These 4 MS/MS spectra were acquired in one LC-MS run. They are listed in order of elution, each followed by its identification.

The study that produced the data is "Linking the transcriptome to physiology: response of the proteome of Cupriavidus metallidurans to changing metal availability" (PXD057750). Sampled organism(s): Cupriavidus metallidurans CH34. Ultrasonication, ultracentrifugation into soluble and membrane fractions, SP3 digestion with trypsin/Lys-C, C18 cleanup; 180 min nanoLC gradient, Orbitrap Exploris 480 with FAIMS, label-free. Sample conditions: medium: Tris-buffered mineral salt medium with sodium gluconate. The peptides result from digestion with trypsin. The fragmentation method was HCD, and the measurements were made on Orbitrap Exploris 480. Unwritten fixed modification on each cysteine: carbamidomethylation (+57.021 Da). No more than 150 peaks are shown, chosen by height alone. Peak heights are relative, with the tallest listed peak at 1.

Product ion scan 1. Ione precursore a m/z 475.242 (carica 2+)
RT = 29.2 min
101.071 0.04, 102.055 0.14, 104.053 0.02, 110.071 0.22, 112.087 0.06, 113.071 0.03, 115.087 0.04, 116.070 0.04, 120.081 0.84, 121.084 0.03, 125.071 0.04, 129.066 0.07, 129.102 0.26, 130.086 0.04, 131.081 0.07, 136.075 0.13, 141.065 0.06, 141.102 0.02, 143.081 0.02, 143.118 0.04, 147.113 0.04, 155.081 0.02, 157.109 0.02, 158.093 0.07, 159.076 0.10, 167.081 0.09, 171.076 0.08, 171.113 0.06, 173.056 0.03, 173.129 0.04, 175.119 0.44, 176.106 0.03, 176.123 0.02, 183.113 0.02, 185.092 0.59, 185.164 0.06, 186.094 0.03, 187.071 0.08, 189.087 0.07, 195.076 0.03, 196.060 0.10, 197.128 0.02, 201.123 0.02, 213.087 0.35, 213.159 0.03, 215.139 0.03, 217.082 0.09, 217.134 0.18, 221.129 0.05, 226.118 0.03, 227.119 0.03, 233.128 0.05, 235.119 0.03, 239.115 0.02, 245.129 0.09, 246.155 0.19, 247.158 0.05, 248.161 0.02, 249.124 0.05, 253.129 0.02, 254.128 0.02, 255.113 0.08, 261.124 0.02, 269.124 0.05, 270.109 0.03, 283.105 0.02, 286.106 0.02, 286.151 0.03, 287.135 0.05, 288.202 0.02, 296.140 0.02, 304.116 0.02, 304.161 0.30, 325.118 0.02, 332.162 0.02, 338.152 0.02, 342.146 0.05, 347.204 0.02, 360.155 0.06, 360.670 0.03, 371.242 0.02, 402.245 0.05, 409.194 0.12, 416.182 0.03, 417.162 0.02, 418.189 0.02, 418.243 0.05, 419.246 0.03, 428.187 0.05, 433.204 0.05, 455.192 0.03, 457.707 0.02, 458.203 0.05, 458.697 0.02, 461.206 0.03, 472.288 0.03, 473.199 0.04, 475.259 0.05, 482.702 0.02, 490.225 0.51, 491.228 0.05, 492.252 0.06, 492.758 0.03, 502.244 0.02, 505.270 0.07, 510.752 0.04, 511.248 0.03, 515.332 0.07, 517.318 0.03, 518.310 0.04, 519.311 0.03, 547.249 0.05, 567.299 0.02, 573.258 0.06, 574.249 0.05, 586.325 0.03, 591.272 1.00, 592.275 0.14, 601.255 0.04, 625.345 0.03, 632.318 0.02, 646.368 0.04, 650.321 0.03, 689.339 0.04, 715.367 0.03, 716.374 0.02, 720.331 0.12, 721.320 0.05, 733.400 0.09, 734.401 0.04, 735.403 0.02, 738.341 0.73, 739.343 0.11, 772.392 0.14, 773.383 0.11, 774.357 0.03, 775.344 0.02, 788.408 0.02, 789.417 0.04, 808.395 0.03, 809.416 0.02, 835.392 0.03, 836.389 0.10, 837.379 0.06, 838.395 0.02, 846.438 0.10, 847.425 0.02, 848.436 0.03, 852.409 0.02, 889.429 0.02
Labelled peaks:
* 175.119 = y1
* 402.245 = y3
* 515.332 = y4
* 646.368 = y5
* 733.400 = y6
* 848.436 = y7
* 217.082 = b2
* 304.116 = b3
* 157.109 = y1-H2O
* 158.093 = y1-NH3
* 286.151 = y2-NH3
* 286.106 = b3-H2O
* 189.087 = a2
* 101.071 = imm Q
* 104.053 = imm M
* 112.087 = imm R-NH3
* 176.123 = y1 iso1
* 734.401 = y6 iso1
* 735.403 = y6 iso2
What it could be: {"TDSMIVQR": "90%"}
Probably co-isolated: DPFTGEER (2+), giving b2 213.087, y2 304.161, b3 360.155, y3 433.204, b4 461.206, y4 490.225, y5 591.272, y6 738.341, y7 835.392

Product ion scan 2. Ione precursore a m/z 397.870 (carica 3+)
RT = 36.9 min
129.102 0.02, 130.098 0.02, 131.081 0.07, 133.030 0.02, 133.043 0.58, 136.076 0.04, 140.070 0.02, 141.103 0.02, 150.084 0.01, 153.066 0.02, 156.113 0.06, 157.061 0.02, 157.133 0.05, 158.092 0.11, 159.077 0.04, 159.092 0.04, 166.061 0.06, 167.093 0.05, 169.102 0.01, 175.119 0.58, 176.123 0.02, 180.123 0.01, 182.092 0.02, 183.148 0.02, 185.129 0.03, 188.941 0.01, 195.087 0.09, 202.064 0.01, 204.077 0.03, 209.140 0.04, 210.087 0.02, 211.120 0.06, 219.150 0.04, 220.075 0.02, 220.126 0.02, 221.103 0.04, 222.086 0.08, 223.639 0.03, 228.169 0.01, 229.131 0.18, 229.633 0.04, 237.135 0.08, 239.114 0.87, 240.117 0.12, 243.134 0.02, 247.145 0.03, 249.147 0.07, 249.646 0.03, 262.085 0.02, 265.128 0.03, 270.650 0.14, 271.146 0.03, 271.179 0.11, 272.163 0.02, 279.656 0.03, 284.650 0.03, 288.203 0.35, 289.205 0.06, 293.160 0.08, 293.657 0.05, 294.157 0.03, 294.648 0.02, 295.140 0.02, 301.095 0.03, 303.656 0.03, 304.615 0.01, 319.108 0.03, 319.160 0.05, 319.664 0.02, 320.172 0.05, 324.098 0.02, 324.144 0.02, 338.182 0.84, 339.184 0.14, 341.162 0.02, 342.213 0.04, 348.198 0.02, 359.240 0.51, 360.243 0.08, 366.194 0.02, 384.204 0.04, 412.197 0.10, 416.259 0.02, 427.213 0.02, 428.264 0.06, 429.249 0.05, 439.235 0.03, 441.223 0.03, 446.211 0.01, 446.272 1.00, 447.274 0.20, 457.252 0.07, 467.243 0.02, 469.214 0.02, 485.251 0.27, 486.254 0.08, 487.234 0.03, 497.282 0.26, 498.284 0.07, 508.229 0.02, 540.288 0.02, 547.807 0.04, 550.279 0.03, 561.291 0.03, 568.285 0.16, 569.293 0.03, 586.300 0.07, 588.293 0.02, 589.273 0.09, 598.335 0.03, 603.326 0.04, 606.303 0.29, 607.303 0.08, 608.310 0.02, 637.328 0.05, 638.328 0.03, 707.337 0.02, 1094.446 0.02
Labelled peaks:
* 175.119 = y1
* 288.203 = y2
* 359.240 = y3
* 180.123 = y3 2+
* 446.272 = y4
* 223.639 = y4 2+
* 606.303 = y5
* 303.656 = y5 2+
* 239.114 = b2
* 338.182 = b3
* 485.251 = b4
* 586.300 = b5
* 158.092 = y1-NH3
* 271.179 = y2-NH3
* 342.213 = y3-NH3
* 428.264 = y4-H2O
* 429.249 = y4-NH3
* 588.293 = y5-H2O
* 589.273 = y5-NH3
* 294.648 = y5-H2O 2+
* 295.140 = y5-NH3 2+
* 221.103 = b2-H2O
* 320.172 = b3-H2O
* 467.243 = b4-H2O
* 568.285 = b5-H2O
* 284.650 = b5-H2O 2+
* 211.120 = a2
* 457.252 = a4
* 131.081 = int SA-CO
* 157.133 = int AL-CO
* 159.077 = int SA
* 185.129 = int AL
* 209.140 = int HV-CO
* 219.150 = int VF-CO
* 237.135 = int HV
* 247.145 = int VF
* 262.085 = int TC
* 301.095 = int CSA-H2O
* 319.108 = int CSA
* 384.204 = int HVF
* 133.043 = imm C(cam)
* 176.123 = y1 iso1
* 240.117 = b2 iso1
* 289.205 = y2 iso1
* 339.184 = b3 iso1
* 360.243 = y3 iso1
* 447.274 = y4 iso1
* 486.254 = b4 iso1
* 569.293 = b5-H2O iso1
* 607.303 = y5 iso1
* 608.310 = y5 iso2
What it could be: {"THVFTCSALR": "99%"}

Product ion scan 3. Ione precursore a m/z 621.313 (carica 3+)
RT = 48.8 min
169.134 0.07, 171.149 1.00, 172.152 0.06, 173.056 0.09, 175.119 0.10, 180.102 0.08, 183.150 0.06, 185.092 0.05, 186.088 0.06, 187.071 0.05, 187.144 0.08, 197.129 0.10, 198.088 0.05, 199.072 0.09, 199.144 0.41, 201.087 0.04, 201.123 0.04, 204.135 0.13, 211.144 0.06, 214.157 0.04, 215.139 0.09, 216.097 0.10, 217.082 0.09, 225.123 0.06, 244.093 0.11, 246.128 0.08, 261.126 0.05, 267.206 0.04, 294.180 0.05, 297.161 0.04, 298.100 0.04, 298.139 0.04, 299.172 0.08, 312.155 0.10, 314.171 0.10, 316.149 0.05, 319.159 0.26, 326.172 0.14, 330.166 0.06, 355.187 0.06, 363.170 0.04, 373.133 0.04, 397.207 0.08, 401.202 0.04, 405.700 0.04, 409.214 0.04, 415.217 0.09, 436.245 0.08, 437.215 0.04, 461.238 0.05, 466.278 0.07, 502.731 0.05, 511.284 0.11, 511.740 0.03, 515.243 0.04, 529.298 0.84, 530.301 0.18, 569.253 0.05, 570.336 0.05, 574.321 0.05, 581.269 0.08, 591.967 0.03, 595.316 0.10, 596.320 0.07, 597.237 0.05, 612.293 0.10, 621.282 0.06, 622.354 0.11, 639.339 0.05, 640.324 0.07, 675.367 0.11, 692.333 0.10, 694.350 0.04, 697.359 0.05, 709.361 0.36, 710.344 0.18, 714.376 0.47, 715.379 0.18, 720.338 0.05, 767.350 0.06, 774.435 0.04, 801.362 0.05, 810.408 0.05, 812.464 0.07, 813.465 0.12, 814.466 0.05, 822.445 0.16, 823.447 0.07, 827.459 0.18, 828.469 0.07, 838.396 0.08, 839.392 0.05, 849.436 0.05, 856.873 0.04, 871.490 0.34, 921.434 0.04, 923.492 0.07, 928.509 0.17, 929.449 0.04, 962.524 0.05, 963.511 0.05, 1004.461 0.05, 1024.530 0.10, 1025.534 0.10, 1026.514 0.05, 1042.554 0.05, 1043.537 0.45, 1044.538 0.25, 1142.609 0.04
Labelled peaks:
* 466.278 = y3
* 595.316 = y4
* 709.361 = y5
* 355.187 = y5 2+
* 822.445 = y6
* 923.492 = y7
* 1024.530 = y8
* 187.071 = b2
* 437.215 = b4
* 597.237 = b5
* 767.350 = b7
* 838.396 = b8
* 692.333 = y5-NH3
* 921.434 = b9-H2O
* 511.740 = b10-H2O 2+
* 569.253 = a5
* 596.320 = y4 iso1
* 823.447 = y6 iso1
* 839.392 = b8 iso1
* 1025.534 = y8 iso1
What it could be: {"GELHCIGATTLNEYRK": "90%"}

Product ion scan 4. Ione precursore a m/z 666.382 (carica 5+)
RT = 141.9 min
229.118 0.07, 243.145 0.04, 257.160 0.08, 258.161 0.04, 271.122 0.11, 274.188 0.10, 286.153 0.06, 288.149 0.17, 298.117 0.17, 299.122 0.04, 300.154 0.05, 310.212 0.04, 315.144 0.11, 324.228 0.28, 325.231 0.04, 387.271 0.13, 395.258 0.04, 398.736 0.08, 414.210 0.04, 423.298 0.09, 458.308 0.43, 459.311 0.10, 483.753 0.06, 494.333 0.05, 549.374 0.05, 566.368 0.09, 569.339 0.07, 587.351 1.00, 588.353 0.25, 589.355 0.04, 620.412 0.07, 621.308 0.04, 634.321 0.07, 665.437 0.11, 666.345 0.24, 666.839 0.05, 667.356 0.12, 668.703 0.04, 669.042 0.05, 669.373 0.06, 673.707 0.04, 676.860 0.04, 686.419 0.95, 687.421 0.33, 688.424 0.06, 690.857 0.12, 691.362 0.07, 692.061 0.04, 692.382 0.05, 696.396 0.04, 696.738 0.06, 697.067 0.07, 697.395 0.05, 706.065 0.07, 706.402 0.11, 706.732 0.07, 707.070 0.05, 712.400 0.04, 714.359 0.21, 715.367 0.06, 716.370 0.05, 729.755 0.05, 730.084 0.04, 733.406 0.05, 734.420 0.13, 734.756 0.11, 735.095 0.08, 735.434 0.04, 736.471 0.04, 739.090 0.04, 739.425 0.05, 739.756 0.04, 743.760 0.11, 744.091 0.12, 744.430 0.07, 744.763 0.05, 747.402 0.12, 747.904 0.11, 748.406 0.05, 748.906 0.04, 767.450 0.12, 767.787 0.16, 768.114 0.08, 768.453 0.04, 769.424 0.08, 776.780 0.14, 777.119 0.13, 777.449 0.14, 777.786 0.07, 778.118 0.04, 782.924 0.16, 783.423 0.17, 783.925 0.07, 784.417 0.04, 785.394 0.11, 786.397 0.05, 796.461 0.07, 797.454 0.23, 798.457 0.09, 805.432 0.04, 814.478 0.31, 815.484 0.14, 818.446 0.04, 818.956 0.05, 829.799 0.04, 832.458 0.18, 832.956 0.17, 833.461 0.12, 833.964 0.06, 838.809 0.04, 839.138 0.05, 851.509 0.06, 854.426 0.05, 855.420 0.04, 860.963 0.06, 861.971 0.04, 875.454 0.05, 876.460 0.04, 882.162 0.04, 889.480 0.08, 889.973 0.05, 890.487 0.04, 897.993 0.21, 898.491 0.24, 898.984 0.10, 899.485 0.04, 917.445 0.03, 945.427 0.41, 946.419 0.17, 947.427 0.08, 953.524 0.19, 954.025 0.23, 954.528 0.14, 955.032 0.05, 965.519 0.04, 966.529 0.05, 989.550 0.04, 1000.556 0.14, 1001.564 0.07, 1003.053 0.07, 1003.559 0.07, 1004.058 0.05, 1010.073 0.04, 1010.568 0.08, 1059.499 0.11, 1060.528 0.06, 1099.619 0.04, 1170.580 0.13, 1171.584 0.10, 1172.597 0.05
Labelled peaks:
* 274.188 = y2
* 387.271 = y3
* 458.308 = y4
* 587.351 = y5
* 686.419 = y6
* 814.478 = y7
* 1000.556 = y8
* 1099.619 = y9
* 288.149 = b2
* 714.359 = b6
* 785.394 = b7
* 945.427 = b8
* 1170.580 = b10
* 634.321 = b11 2+
* 690.857 = b12 2+
* 747.402 = b13 2+
* 782.924 = b14 2+
* 832.458 = b15 2+
* 860.963 = b16 2+
* 889.480 = b17 2+
* 953.524 = b18 2+
* 706.065 = b20 3+
* 743.760 = b21 3+
* 776.780 = b22 3+
* 838.809 = b23 3+
* 257.160 = y2-NH3
* 569.339 = y5-H2O
* 796.461 = y7-H2O
* 797.454 = y7-NH3
* 398.736 = y7-H2O 2+
* 271.122 = b2-NH3
* 229.118 = int VE
* 243.145 = int GGK
* 258.161 = int VW-CO
* 286.153 = int VW
* 300.154 = int VEA
* 315.144 = int WQ
* 324.228 = int PLL
* 414.210 = int VWQ
* 423.298 = int PLIV
* 494.333 = int PLLAV
* 549.374 = int PKPLL
* 620.412 = int PKPLLA
* 325.231 = int PLL iso1
* 459.311 = y4 iso1
* 588.353 = y5 iso1
* 589.355 = y5 iso2
* 687.421 = y6 iso1
* 688.424 = y6 iso2
* 691.362 = b12 2+ iso1
* 706.402 = b20 3+ iso1
* 706.732 = b20 3+ iso2
* 707.070 = b20 3+ iso3
* 715.367 = b6 iso1
* 716.370 = b6 iso2
* 744.091 = b21 3+ iso1
* 744.430 = b21 3+ iso2
* 744.763 = b21 3+ iso3
* 747.904 = b13 2+ iso1
* 748.406 = b13 2+ iso2
* 748.906 = b13 2+ iso3
* 777.119 = b22 3+ iso1
* 777.449 = b22 3+ iso2
* 777.786 = b22 3+ iso3
* 783.423 = b14 2+ iso1
* 783.925 = b14 2+ iso2
* 786.397 = b7 iso1
* 798.457 = y7-NH3 iso1
* 815.484 = y7 iso1
* 832.956 = b15 2+ iso1
* 833.461 = b15 2+ iso2
* 833.964 = b15 2+ iso3
* 839.138 = b23 3+ iso1
* 954.025 = b18 2+ iso1
* 954.528 = b18 2+ iso2
* 955.032 = b18 2+ iso3
* 1001.564 = y8 iso1
* 1171.584 = b10 iso1
* 1172.597 = b10 iso2
What it could be: {"MRPLTDACPKPLLAVGGKPLIVWQVEALVR": "99%"}